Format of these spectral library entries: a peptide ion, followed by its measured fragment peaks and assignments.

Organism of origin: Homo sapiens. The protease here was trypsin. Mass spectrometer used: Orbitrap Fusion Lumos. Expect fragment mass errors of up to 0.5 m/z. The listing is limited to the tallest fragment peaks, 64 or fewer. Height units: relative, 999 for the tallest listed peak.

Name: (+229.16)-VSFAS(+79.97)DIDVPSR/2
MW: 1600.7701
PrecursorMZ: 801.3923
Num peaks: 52
230.38 19
301.28 26 a1
329.25 48 b1
341.16 14
342.09 26 y3-NH3
359.18 144 y3
376.18 12
416.30 41 b2
440.29 40 y4-H2O
441.18 26
458.28 999 y4
459.11 50 y4 isotope
535.57 13
545.12 12
563.45 34 b3
573.27 47 y5
602.66 11
634.45 36 b4
686.42 295 y6
687.50 30 y6 isotope
701.48 23
703.34 67 b5-H3PO4
737.53 45
738.55 32
743.47 102
761.47 87
773.23 57
781.45 95
783.31 360 b5-H2O
792.23 75
818.52 273 b6-H3PO4
870.47 22 y8-H3PO4
916.29 49 b6
931.60 20 b7-H3PO4
941.66 37 y9-H3PO4
1028.43 22
1029.56 18
1045.68 13
1046.50 686 b8-H3PO4
1047.66 12 b8-H3PO4 isotope
1064.58 19
1088.58 25 y10-H3PO4
1144.59 159 b8
1145.48 120 b8 isotope
1146.11 17
1163.37 16
1175.60 78 y11-H3PO4
1243.44 75
1273.52 14
1347.66 11
1348.68 19
1349.57 16
Confidence: 99%

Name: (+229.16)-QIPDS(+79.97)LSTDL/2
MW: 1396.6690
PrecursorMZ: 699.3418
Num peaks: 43
217.34 11
247.09 41 y2
304.09 18
348.32 28 y3
358.43 53
384.37 19
399.11 17
400.33 11
417.19 15 y4-H2O
433.28 54
435.12 52 y4
443.32 16 a2
470.26 16
471.30 447 b2
472.05 18
517.08 22
519.00 21
525.93 67
527.22 19
558.21 32
567.40 79
584.75 91
615.70 73
625.06 154
633.74 251
663.18 106
671.38 121
679.28 167
681.00 999
689.16 165
690.26 347 p-H2O++
778.57 20
796.28 86
829.32 44 y8-H3PO4
865.50 102 b6-H3PO4
909.59 30
927.37 235 y8
963.47 95 b6
1032.60 26 b7-H2O
1050.37 54 b7
1133.44 36 b8-H2O
1151.53 14 b8
1266.58 40 b9
Confidence: 99%

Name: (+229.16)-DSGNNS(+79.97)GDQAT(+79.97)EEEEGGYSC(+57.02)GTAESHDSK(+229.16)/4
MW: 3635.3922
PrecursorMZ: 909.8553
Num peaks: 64
388.15 22
401.94 21 y5++
463.27 37 y2
466.37 27 y6++
479.68 21
502.22 38
535.35 24
543.90 42
578.43 25 y3
579.50 25
581.06 85 y9++
603.40 39 b4
612.31 26
621.01 35
628.55 93 b10++
661.09 223 y10++
669.89 35
685.69 40
691.78 34
695.59 38
704.66 554 y11++
717.45 52 b5
726.04 20
734.60 111 y18+++ or b12-H3PO4++
762.33 48
786.29 369 b6-H3PO4 or y12++
790.21 68
799.15 194 b13-H3PO4++
814.69 456 y13++
843.31 999 y14++ or b7-H3PO4
848.04 68
852.27 69
856.73 197
861.26 335 y21+++
863.55 182 b14-H3PO4++
898.88 273 y15-NH3++ or y15-H2O++
919.36 62
927.88 99 b15-H3PO4++
928.62 73
956.99 42
963.24 99 y16-H2O++
972.34 446 y16++
976.72 57
985.14 67 b17-H3PO4++
1027.92 54
1033.83 38 b17++
1034.55 23
1036.75 239 y17++
1052.77 29
1056.56 79 b8
1101.14 54 y18++
1102.00 31
1115.77 82 b18++
1142.86 43
1184.48 78 b9
1185.72 27
1191.74 67 y19++
1213.10 40
1227.50 21
1255.51 88 b10
1256.60 26 b10 isotope
1338.81 22
1565.50 29 b12
1694.33 18
Confidence: 95%

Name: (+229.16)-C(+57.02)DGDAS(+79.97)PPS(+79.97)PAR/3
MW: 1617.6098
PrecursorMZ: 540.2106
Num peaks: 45
167.14 13
175.13 27 y1
195.22 15
210.23 20
281.90 24
283.08 25
284.05 16
284.96 20
304.03 36
343.21 255 y3
344.17 29
352.79 271 y6++
358.45 20
373.81 46
387.12 59 y7-H3PO4++
409.38 68 b6-H3PO4++
422.75 178 y8-H3PO4++
434.84 439
440.27 70
443.79 660
457.77 288 b7-H3PO4++
468.97 333
474.95 999
501.54 456
515.77 183
522.14 589
523.22 131
530.98 604
589.51 33
606.76 18
607.46 365 y5
625.03 17
659.46 10
673.91 21 b11-H3PO4++
675.96 12
677.31 135 b4
678.35 28
704.36 30 y6
705.39 11 y6 isotope
748.31 42 b5
809.77 12
817.34 65 b6-H3PO4
818.38 16 b6-H3PO4 isotope
844.50 17
915.40 24 b6
Confidence: 99%

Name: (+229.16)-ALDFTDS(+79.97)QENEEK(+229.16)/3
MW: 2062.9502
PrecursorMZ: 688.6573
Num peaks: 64
226.26 33
244.22 25
288.28 40
301.16 36 b1
355.16 37
356.89 46
365.91 128
373.15 52
374.82 146 y4++
376.19 881 y1
377.00 106 y1 isotope
414.25 87 b2
429.38 38
430.65 61
438.06 59
439.41 73 y5++
474.42 72
481.29 89 b7-H3PO4++
487.26 120 y2-H2O
504.23 73
505.33 972 y2
506.55 111
529.33 222 b3
539.66 129
545.13 324
586.85 216 y7++
600.94 200
609.82 722 b9-H3PO4++
634.40 371 y3
639.74 324
644.46 999 y8++
667.08 454 b10-H3PO4++
670.58 581
676.41 289 b4
677.30 395
679.88 623
722.57 169
731.33 469 b11-H3PO4++
732.10 130
748.52 324 y4
771.73 131
777.43 265 b5
778.58 136 b5 isotope
780.48 913 b11++
787.34 227
836.20 151
844.97 156 b12++
860.34 118 y5-NH3
861.55 40
877.58 92 y5
878.54 27 y5 isotope
892.45 107 b6
893.50 29 b6 isotope
948.35 98
961.52 35 b7-H3PO4
1035.57 31
1089.48 118 b8-H3PO4
1090.65 47 b8-H3PO4 isotope
1187.49 36 b8
1203.54 30
1218.55 36 b9-H3PO4
1219.26 43
1316.52 93 b9
1317.37 30 b9 isotope
Confidence: 98%